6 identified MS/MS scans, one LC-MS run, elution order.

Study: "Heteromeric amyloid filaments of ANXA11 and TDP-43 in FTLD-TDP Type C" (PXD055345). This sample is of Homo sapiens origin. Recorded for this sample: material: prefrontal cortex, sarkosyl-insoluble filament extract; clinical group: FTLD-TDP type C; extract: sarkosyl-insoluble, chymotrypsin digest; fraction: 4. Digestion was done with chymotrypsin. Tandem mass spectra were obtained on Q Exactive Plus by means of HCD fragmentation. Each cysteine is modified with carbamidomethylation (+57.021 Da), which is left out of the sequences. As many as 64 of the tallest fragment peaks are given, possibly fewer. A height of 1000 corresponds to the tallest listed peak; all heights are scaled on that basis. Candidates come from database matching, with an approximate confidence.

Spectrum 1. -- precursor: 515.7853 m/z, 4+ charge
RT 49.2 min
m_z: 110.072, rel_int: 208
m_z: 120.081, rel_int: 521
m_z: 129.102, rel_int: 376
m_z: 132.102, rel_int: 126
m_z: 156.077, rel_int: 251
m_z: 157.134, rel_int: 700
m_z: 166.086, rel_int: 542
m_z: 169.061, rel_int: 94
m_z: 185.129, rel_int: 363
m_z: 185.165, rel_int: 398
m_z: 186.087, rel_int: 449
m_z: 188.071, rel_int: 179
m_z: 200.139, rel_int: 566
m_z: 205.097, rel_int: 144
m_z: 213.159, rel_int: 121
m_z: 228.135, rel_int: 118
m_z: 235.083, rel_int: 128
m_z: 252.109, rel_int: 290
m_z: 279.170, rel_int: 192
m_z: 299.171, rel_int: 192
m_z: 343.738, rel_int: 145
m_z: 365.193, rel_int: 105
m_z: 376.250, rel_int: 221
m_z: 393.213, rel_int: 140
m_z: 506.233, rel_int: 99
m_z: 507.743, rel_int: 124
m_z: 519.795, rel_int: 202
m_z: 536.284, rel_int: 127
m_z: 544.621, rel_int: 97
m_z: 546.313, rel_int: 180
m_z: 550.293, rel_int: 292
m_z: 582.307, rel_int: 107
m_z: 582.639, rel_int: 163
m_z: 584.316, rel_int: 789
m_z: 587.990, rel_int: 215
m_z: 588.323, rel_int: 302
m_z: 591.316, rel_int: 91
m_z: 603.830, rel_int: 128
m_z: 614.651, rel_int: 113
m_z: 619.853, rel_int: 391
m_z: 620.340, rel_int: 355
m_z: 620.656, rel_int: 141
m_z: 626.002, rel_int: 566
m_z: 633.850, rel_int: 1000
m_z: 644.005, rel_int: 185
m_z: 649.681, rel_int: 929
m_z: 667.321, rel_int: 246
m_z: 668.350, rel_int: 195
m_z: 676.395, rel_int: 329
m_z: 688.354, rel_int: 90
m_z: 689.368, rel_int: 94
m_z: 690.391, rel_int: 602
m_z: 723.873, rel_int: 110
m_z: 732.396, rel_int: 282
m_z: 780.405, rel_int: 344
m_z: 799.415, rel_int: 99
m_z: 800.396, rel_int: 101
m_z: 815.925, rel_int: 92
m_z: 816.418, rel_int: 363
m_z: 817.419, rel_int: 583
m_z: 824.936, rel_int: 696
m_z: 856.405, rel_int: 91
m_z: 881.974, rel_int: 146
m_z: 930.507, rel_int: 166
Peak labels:
m/z 649.681: y17^3
m/z 157.134: a2
m/z 824.936: y14^2
m/z 626.002: y16^3
m/z 120.081: Imm-F
m/z 185.129: b2
m/z 816.418: y14-NH3^2
m/z 588.323: y15^3+i
m/z 550.293: y14^3
m/z 732.396: y12^2
m/z 587.990: y15^3
m/z 668.350: y11^2
m/z 299.171: b3
m/z 546.313: y9^2
m/z 343.738: y6^2
m/z 603.830: y10^2
m/z 132.102: y1
m/z 815.925: y14-H2O^2
Leading candidate: LANIGQKEDFEEARKKAL 99%
Molecular formula: C90H150N26O29
Monoisotopic mass: 2059.1062 Da
Precursor error: +2.9 ppm
Share of listed intensity explained: 35%

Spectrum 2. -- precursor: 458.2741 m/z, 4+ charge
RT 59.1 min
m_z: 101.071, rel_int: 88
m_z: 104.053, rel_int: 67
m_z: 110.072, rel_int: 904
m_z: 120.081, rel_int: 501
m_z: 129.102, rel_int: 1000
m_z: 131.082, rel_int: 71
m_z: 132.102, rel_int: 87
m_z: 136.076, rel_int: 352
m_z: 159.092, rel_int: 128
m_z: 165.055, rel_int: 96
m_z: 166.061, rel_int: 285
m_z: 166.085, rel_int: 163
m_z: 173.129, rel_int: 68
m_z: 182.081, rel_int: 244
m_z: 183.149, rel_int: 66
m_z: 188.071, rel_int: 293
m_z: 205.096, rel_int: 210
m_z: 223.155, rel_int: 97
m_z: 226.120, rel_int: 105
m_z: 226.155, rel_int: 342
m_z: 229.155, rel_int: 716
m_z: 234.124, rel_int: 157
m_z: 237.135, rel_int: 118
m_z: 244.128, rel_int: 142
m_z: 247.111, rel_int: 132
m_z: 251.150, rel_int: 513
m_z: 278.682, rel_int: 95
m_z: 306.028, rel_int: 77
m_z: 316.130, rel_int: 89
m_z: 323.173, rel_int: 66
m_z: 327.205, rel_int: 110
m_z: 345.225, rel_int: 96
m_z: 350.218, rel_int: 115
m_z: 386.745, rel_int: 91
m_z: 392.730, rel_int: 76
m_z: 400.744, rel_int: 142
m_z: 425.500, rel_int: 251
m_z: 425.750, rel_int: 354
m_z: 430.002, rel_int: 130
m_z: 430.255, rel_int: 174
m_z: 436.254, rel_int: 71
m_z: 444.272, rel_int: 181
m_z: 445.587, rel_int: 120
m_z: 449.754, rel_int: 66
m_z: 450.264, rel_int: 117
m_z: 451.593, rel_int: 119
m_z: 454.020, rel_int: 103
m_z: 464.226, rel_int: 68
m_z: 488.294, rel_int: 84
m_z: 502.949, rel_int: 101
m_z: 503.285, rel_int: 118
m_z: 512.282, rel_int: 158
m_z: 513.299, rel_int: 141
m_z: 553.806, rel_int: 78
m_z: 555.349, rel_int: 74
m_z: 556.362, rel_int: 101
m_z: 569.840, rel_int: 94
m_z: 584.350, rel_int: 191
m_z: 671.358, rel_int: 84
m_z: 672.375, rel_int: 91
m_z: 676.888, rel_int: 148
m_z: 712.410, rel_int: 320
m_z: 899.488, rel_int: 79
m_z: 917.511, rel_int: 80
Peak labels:
m/z 110.072: Imm-H
m/z 229.155: y2
m/z 251.150: b2
m/z 430.255: y16^4+i
m/z 676.888: y13^2
m/z 400.744: b7^2
m/z 430.002: y16^4
m/z 451.593: y13^3
m/z 350.218: b3
m/z 327.205: int TPK
m/z 226.120: int PAG
m/z 454.020: p-NH3^4
m/z 223.155: a2
m/z 569.840: b11^2
m/z 101.071: Imm-Q
m/z 132.102: y1
m/z 555.349: y5
m/z 436.254: int PPQL
m/z 464.226: int PAGHT
m/z 323.173: int PPQ
Leading candidate: IHVKPPQLPAGHTPKPL 99%
Molecular formula: C86H140N24O20
Monoisotopic mass: 1829.0676 Da
Precursor error: -0.2 ppm
Share of listed intensity explained: 34%

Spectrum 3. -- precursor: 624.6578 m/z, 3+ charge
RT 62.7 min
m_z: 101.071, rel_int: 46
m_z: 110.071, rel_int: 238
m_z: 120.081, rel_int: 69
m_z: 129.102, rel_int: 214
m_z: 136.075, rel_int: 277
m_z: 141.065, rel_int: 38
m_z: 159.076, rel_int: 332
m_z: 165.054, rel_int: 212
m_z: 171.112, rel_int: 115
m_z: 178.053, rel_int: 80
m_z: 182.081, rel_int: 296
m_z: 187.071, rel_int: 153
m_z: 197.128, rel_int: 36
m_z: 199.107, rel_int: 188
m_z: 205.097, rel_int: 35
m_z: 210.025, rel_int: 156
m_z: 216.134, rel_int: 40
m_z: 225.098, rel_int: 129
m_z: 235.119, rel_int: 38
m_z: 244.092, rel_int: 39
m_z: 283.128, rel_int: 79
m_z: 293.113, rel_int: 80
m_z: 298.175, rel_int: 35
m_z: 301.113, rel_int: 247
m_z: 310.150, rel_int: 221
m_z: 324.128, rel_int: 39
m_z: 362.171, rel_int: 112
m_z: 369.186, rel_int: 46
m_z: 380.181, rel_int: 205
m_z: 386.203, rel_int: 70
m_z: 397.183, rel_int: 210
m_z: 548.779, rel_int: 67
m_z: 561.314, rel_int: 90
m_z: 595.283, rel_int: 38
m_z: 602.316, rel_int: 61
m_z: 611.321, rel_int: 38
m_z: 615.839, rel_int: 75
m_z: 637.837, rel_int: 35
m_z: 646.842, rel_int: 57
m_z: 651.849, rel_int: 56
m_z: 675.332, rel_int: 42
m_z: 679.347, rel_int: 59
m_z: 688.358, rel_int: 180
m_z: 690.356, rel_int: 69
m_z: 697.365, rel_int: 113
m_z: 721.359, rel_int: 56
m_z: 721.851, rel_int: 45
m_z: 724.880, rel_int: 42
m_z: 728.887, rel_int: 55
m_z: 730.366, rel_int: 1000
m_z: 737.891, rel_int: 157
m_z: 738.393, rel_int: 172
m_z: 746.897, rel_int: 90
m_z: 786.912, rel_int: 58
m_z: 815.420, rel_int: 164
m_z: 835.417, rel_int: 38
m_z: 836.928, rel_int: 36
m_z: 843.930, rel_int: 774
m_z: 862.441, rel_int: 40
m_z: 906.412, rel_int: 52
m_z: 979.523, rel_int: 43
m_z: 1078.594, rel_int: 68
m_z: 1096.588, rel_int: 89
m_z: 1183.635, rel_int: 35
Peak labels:
m/z 182.081: y1
m/z 136.075: Imm-Y
m/z 110.071: Imm-H
m/z 310.150: b3
m/z 397.183: b4
m/z 380.181: y3
m/z 688.358: b14-H2O^2
m/z 738.393: y14^2
m/z 737.891: b15-H2O^2
m/z 697.365: b14^2
m/z 362.171: y3-H2O
m/z 746.897: b15^2
m/z 283.128: y2
m/z 548.779: b11^2
m/z 646.842: b13^2
m/z 369.186: a4
m/z 862.441: b9
m/z 595.283: b6
m/z 637.837: b13-H2O^2
m/z 298.175: int TPV
Leading candidate: TAHSPTPVAPHPVTVPTY 99%
Molecular formula: C86H130N22O25
Monoisotopic mass: 1870.9577 Da
Precursor error: -3.3 ppm
Share of listed intensity explained: 33%

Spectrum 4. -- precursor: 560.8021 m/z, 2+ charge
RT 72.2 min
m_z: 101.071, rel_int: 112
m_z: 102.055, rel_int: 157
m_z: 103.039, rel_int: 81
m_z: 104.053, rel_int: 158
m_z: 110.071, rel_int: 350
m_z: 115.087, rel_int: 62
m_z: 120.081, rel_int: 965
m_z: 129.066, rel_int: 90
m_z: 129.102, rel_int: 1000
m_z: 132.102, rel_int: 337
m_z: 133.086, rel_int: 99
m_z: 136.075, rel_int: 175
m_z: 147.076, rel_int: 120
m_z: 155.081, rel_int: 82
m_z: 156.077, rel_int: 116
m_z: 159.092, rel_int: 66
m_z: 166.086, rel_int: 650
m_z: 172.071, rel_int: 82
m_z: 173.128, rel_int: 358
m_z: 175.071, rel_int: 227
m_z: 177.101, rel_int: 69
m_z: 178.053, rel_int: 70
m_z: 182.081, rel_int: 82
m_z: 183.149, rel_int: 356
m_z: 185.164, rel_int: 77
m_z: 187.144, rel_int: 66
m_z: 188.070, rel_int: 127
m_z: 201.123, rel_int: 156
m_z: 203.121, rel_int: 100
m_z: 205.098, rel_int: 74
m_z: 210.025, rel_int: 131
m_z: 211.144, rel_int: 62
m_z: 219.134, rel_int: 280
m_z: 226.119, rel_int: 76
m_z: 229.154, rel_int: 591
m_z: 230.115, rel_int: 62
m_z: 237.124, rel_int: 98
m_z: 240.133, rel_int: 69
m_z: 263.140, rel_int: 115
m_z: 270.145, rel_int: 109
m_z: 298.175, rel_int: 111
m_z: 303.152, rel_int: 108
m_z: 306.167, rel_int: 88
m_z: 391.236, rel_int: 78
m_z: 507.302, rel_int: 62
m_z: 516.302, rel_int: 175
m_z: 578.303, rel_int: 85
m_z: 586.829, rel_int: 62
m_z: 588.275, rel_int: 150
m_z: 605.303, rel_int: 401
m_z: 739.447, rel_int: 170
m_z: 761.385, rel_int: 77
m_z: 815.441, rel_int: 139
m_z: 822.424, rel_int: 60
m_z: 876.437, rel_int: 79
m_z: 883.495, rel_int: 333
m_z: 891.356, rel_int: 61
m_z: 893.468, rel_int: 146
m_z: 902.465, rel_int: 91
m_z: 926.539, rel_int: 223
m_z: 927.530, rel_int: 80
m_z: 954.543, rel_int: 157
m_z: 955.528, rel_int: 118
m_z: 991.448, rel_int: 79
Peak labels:
m/z 120.081: Imm-F
m/z 605.303: b5
m/z 132.102: y1
m/z 219.134: y2
m/z 516.302: y5
m/z 201.123: y2-H2O
m/z 588.275: b5-NH3
m/z 815.441: b7
m/z 101.071: Imm-Q
m/z 298.175: int PIS
m/z 303.152: b5^2
m/z 902.465: b8
m/z 306.167: y3
m/z 226.119: b2-NH3
Leading candidate: KNSFQPISSL 90%
Molecular formula: C50H81N13O16
Monoisotopic mass: 1119.5924 Da
Precursor error: -2.5 ppm
Share of listed intensity explained: 29%

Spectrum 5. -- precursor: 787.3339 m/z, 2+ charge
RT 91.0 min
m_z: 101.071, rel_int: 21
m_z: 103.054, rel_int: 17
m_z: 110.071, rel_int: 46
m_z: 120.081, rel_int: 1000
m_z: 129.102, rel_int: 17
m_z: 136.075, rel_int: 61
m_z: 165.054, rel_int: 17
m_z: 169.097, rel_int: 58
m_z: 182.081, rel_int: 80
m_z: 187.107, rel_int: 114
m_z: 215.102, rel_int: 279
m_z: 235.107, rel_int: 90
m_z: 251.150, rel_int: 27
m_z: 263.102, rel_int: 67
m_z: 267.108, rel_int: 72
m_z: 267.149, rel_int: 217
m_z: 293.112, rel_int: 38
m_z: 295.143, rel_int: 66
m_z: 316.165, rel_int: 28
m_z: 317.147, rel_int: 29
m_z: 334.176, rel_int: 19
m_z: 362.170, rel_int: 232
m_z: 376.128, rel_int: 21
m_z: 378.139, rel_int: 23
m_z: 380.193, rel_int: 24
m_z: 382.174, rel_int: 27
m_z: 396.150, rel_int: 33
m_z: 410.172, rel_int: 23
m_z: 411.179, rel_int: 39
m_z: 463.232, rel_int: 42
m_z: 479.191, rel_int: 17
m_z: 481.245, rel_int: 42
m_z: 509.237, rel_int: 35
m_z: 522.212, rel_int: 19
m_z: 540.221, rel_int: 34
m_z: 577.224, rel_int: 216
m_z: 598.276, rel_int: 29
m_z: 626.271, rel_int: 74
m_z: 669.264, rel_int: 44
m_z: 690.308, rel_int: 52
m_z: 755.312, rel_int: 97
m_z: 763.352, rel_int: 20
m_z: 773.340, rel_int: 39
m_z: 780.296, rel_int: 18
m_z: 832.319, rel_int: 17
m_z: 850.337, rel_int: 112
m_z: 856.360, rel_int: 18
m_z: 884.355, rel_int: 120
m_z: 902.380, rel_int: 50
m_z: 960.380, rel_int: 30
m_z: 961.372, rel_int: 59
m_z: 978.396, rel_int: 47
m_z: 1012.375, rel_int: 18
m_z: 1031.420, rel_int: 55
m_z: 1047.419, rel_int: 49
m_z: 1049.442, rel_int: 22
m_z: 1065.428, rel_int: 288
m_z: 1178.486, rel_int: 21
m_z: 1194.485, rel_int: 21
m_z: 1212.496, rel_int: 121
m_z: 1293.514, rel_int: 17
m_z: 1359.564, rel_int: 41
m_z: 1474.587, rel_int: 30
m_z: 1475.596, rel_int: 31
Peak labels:
m/z 120.081: Imm-F
m/z 1065.428: y8
m/z 215.102: b2
m/z 362.170: b3
m/z 267.149: int FF-CO
m/z 577.224: y4
m/z 1212.496: y9
m/z 884.355: b7
m/z 187.107: a2
m/z 850.337: y6
m/z 235.107: int FS
m/z 182.081: y1
m/z 267.108: int HE
m/z 263.102: int DF
m/z 295.143: int FF
m/z 136.075: Imm-Y
m/z 961.372: y7-NH3
m/z 690.308: y5
m/z 1047.419: y8-H2O
m/z 978.396: y7
m/z 110.071: Imm-H
m/z 481.245: a4
m/z 1359.564: y10
m/z 411.179: int CLH
m/z 293.112: y2-H2O
m/z 509.237: b4
m/z 540.221: int CLHE
m/z 396.150: int HEE
m/z 1475.596: y11+i
m/z 1474.587: y11
m/z 960.380: y7-H2O
m/z 251.150: int LH
m/z 382.174: int FFS
m/z 380.193: int LHE
m/z 378.139: int HEE-H2O
m/z 410.172: int DFF
m/z 376.128: int SQC
m/z 1194.485: y9-H2O
m/z 101.071: Imm-Q
m/z 334.176: a3
m/z 856.360: a7
Leading candidate: VDFFSQCLHEEY 99%
Molecular formula: C71H96N16O23S
Monoisotopic mass: 1572.6555 Da
Precursor error: -1.4 ppm
Share of listed intensity explained: 84%

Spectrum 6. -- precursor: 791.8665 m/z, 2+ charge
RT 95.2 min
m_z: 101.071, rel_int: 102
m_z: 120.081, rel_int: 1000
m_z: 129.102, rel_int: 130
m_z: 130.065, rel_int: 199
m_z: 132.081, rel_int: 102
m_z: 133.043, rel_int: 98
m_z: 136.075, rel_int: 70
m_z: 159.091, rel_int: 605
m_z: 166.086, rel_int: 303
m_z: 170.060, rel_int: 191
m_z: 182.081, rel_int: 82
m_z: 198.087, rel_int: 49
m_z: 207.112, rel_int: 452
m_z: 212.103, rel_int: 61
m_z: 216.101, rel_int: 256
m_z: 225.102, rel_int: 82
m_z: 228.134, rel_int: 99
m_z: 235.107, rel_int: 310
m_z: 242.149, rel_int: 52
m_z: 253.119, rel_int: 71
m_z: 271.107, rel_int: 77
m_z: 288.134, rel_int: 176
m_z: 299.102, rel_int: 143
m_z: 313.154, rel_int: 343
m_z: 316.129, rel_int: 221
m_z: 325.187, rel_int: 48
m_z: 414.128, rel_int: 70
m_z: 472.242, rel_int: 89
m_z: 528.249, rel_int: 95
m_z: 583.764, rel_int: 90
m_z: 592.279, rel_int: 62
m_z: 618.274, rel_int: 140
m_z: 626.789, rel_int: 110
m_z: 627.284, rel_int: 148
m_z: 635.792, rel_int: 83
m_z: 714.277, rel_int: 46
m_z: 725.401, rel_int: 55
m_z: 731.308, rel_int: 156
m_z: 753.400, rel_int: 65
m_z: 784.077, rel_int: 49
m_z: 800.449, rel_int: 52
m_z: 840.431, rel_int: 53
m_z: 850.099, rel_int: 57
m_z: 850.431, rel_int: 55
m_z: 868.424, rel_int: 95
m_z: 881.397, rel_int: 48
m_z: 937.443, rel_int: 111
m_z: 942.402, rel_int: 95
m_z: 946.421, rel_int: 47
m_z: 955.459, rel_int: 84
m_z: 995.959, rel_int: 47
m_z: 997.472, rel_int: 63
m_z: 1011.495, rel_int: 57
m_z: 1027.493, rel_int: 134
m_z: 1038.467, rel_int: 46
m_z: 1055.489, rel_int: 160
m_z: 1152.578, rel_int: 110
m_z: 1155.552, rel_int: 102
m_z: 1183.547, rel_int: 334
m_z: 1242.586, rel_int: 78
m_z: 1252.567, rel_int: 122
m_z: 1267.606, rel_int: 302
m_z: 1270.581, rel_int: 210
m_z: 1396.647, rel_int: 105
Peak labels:
m/z 120.081: Imm-F
m/z 159.091: Imm-W
m/z 207.112: int SF-CO
m/z 313.154: y2
m/z 1183.547: b10
m/z 235.107: int SF
m/z 166.086: y1
m/z 1267.606: y11
m/z 316.129: b2
m/z 1270.581: b11
m/z 288.134: a2
m/z 1055.489: b9
m/z 731.308: b6
m/z 627.284: b11-NH3^2
m/z 1027.493: a9
m/z 1252.567: b11-H2O
m/z 626.789: b11-H2O^2
m/z 1152.578: y10
m/z 1396.647: y12
m/z 1155.552: a10
m/z 101.071: Imm-Q
m/z 228.134: int NL
m/z 942.402: b8
m/z 528.249: y4
m/z 583.764: b10-NH3^2
m/z 635.792: b11^2
m/z 1242.586: a11
m/z 592.279: b10^2
m/z 212.103: int PN
m/z 242.149: int LQ
m/z 325.187: int PNL
m/z 1038.467: b9-NH3
m/z 714.277: b6-NH3
Leading candidate: WEDGSRPNLQSFF 99%
Molecular formula: C72H99N19O22
Monoisotopic mass: 1581.7212 Da
Precursor error: -1.7 ppm
Share of listed intensity explained: 70%